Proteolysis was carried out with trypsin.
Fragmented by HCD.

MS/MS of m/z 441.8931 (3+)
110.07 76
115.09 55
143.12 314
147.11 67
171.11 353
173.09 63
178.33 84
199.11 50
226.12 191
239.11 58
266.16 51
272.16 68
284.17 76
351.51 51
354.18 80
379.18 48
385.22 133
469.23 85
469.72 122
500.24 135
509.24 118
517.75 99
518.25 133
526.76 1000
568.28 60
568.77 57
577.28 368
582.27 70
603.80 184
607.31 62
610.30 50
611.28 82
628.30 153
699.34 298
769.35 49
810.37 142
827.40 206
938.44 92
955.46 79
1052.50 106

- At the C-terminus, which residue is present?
  Lysine, K.

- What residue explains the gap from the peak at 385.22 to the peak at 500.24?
  The gap amounts to 115.02; the matching residue is aspartate (D) at residue mass 115.03.

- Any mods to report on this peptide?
  No, none.

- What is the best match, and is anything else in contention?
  {"VATPQQAQDTHK": "99%"}

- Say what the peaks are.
  110.07: Imm-H, 143.12: a2, 147.11: y1, 171.11: b2, 173.09: int(AT), 199.11: int(TP), 226.12: int(PQ), 239.11: int(TH), 266.16: y2-H2O, 272.16: b3, 284.17: y2, 351.51: y9^3, 354.18: int(PQQ), 385.22: y3, 469.23: y8-H2O^2, 469.72: y8-NH3^2, 500.24: y4, 517.75: y9-H2O^2, 518.25: y9-NH3^2, 526.76: y9^2, 568.28: y10-H2O^2, 568.77: y10-NH3^2, 577.28: y10^2, 603.80: y11-H2O^2, 607.31: b6-H2O, 610.30: y5-H2O, 611.28: y5-NH3, 628.30: y5, 699.34: y6, 810.37: y7-NH3, 827.40: y7, 938.44: y8-NH3, 955.46: y8, 1052.50: y9